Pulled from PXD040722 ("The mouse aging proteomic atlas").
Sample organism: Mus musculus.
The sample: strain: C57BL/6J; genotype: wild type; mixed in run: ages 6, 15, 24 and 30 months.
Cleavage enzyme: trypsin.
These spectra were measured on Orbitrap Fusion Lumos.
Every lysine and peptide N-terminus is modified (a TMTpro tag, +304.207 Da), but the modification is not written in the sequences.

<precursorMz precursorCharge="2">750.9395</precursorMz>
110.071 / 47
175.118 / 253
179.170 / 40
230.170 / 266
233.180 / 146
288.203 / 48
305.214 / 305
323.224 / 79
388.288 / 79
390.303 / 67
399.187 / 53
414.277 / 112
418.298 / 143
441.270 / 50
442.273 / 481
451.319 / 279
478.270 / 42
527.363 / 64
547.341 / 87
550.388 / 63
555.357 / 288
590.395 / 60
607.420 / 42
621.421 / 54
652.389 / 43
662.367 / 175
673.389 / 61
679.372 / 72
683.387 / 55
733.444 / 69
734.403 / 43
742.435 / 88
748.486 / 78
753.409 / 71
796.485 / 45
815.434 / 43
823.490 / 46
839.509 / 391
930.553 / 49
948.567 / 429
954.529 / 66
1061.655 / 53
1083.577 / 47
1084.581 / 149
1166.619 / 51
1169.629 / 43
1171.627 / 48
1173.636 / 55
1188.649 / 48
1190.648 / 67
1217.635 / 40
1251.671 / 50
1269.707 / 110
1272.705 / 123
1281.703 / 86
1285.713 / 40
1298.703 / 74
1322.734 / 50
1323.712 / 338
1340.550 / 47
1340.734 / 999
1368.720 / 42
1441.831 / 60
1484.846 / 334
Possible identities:
* LEDTMKR	95%
PTMs: only the fixed ones
Calculated mass: 1499.8627 Da
Mass error: +1.2 ppm
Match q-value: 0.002
Source protein: Carnitine O-palmitoyltransferase 2, mitochondrial (Cpt2, P52825)
Precursor neutral mass: 1499.864 Da
Stretches of unproven order: T4-M5
Ion assignments:
839.509  y4
305.214  tag ion
175.118  y1
662.367  b3
418.298  b1
547.341  b2
390.303  a1
954.529  y5
590.395  y2-NH3
1083.577  y6
607.420  y2